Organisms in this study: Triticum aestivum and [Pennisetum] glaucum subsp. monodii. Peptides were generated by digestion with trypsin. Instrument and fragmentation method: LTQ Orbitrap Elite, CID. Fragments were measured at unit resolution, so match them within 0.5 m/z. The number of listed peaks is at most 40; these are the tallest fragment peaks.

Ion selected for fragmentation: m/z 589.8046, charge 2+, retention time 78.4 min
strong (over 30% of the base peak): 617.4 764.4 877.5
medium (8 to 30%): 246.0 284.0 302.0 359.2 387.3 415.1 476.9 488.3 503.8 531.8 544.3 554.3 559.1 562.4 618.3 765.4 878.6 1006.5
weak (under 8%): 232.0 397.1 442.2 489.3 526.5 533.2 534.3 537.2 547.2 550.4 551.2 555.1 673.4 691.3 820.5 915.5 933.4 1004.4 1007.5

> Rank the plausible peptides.
#1 ATEIFEEIAR | 99%

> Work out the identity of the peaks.
246.0 → y2
284.0 → b3-H2O
302.0 → b3
359.2 → y3
387.3 → a4
397.1 → b4-H2O
415.1 → b4
488.3 → y4
489.3 → y4 13C
503.8 → y8^2+
534.3 → a5
544.3 → b5-H2O
554.3 → y9^2+
562.4 → b5
617.4 → y5
618.3 → y5 13C
673.4 → b6-H2O
691.3 → b6
764.4 → y6
765.4 → y6 13C
820.5 → b7
877.5 → y7
878.6 → y7 13C
915.5 → b8-H2O
933.4 → b8
1004.4 → b9
1006.5 → y8
1007.5 → y8 13C

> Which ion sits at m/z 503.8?
The signal at m/z 503.8 is annotated y8^2+: the last 8 residues (EIFEEIAR), charge 2+.